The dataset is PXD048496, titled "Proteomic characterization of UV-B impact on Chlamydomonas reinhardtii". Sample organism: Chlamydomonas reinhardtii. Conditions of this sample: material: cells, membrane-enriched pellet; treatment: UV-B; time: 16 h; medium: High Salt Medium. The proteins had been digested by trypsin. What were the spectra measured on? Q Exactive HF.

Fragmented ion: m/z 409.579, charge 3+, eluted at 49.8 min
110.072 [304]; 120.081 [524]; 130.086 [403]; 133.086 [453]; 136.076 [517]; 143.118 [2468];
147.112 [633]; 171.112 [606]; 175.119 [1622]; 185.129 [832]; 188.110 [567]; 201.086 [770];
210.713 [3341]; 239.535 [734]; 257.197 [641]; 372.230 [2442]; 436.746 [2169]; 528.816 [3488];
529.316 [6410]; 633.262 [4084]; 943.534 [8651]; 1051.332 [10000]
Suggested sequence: GILAEIGELRR (prob. 99%)
PTMs: none
Formula: C53H95N17O16
Calculated mass: 1225.7143 Da
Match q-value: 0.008
Neutral mass: 1225.715 Da
Order not fixed by the main ion series: G1-I2, I6-R10
What each peak is: 943.534 is y8, 528.816 is y9++, 143.118 is a2, 372.230 is y6++, 436.746 is y7++, 175.119 is y1, 185.129 is LA internal, 201.086 is AE internal, 171.112 is b2